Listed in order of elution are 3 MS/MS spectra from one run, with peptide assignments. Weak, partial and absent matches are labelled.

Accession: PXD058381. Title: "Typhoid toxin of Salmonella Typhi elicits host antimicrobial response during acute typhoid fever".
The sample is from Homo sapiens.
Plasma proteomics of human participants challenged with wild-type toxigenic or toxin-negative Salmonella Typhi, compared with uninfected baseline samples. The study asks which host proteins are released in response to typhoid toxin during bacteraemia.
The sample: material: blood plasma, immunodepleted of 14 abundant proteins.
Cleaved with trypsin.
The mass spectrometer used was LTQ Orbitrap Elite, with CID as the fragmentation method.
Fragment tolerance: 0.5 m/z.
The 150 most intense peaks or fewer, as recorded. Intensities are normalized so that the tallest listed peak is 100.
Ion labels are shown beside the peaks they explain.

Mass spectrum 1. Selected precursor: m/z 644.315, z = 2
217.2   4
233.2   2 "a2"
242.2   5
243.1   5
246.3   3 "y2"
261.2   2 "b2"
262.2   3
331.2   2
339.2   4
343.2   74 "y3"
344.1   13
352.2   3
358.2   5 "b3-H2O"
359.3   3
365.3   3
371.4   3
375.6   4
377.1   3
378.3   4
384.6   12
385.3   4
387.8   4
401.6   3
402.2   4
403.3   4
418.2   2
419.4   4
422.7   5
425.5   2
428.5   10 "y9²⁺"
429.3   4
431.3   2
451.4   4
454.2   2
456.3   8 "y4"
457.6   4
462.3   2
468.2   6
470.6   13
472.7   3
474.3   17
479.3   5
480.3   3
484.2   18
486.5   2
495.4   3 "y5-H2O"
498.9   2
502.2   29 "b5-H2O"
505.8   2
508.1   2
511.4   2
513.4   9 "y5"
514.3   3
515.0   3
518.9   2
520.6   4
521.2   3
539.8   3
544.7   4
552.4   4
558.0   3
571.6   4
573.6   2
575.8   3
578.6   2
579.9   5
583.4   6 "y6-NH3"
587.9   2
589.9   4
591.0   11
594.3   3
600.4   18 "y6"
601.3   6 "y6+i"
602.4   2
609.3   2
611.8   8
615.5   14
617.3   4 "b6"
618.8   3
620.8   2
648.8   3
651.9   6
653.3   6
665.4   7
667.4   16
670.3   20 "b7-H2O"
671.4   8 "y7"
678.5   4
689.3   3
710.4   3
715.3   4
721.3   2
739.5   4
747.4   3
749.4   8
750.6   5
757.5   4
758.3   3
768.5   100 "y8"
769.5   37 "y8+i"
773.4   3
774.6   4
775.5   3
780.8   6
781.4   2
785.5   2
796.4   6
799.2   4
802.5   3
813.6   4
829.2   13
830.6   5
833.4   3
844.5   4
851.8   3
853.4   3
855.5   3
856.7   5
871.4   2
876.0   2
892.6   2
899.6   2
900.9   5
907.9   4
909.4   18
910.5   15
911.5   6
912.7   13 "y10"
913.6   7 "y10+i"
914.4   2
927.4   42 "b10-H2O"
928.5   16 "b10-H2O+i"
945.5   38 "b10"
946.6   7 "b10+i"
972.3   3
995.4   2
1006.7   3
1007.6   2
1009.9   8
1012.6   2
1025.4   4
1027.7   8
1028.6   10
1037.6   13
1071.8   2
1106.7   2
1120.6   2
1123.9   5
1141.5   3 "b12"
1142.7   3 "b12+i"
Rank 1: EMS[Formyl]GSPASGIPVK
Confidence: moderate
Other possibilities: [Formyl]-EMSGSPASGIPVK [very low]
The site of the modification is ambiguous.

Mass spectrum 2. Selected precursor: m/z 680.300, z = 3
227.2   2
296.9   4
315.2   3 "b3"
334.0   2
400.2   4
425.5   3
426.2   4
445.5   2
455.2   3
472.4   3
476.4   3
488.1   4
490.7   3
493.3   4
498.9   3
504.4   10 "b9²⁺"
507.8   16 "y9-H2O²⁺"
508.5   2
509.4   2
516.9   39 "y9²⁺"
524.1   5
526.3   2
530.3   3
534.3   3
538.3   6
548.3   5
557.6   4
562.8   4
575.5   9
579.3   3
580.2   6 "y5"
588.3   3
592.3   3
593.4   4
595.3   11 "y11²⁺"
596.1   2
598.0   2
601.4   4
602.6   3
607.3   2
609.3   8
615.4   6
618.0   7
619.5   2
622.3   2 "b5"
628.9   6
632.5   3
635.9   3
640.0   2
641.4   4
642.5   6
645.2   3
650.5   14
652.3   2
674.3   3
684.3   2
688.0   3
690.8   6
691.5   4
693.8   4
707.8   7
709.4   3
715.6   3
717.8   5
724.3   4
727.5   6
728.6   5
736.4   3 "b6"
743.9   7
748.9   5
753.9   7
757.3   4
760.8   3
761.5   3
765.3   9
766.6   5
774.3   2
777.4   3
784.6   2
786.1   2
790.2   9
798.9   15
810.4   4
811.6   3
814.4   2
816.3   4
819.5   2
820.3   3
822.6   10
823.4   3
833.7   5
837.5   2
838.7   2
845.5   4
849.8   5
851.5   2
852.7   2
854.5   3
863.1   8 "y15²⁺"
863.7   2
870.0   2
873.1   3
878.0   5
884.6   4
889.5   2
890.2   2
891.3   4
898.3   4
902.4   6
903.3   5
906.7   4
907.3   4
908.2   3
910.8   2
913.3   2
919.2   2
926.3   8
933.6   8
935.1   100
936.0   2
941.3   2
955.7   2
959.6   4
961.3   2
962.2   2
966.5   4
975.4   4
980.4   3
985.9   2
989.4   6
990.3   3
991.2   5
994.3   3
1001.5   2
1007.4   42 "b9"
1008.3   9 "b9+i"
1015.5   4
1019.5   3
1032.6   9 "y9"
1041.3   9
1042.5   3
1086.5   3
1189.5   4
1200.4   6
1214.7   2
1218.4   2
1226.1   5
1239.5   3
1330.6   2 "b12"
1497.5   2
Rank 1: C[Carbamidomethyl]GPC[Carbamidomethyl]FNN[Deamidated]GVPILEGTSC[Carbamidomethyl]R
Confidence: moderate

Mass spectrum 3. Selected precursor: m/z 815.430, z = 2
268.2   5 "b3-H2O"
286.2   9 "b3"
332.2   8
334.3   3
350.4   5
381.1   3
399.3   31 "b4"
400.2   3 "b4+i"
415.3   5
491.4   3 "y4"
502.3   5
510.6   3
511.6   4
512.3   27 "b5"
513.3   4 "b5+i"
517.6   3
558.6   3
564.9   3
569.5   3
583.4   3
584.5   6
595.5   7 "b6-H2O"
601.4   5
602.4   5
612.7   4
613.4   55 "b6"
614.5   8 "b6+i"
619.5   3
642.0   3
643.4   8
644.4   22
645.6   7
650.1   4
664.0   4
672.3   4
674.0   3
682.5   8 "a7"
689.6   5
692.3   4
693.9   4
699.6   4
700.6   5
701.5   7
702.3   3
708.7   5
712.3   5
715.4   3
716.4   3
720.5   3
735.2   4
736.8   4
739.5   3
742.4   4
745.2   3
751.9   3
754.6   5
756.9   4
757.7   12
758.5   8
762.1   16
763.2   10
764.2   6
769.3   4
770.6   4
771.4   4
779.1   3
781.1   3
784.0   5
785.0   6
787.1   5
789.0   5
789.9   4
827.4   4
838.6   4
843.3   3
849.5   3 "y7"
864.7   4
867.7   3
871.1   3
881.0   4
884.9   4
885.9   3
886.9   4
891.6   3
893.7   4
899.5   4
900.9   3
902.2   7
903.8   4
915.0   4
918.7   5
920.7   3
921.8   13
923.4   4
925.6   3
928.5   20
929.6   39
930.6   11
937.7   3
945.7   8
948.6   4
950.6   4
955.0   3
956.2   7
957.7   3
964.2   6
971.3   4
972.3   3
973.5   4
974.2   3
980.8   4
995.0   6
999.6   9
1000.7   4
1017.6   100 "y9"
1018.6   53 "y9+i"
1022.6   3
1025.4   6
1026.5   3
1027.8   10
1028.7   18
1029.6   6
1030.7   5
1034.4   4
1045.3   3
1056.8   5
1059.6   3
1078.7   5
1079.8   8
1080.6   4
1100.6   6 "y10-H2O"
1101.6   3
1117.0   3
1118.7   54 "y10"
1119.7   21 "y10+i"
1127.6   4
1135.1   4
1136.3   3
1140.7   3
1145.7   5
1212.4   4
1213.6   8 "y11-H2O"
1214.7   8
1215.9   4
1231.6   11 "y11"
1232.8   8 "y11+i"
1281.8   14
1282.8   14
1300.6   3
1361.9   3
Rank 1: [Formyl]-VSALLTPAEQTGTWK
Confidence: very low